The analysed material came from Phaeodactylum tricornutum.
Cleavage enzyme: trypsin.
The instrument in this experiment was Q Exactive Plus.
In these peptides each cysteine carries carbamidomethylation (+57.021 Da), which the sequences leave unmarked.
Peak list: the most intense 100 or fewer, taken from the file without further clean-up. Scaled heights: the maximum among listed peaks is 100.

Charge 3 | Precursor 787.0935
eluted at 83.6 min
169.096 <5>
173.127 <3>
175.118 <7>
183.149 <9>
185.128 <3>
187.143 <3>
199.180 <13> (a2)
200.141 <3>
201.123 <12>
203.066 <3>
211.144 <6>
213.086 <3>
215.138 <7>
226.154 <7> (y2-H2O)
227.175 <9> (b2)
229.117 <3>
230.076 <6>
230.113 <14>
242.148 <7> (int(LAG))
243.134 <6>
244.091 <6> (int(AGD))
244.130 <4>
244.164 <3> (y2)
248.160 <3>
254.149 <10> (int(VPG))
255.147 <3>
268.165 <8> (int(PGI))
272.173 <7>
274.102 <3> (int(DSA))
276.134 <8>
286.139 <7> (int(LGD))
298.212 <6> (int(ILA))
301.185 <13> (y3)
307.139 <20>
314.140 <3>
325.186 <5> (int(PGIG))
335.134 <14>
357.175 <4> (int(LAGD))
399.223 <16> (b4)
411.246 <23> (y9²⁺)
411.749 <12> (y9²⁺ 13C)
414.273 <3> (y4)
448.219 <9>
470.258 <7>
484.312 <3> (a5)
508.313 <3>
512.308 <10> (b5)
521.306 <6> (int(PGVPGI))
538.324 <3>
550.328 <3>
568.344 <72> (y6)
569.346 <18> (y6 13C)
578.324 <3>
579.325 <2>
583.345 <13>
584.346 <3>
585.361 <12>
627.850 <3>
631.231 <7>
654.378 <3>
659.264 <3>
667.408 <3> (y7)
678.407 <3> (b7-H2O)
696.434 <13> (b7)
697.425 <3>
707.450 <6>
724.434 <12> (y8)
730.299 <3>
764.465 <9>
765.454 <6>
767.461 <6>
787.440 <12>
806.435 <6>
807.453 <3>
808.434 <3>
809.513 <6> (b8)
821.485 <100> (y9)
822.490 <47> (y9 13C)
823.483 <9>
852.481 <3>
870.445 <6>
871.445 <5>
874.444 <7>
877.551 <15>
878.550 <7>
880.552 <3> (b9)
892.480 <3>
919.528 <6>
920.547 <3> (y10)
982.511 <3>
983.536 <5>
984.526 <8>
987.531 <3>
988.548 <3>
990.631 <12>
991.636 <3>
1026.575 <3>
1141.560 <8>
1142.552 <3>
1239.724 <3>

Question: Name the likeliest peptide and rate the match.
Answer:
  LLGDILALAGDSADNVPGVPGIGPK [90%]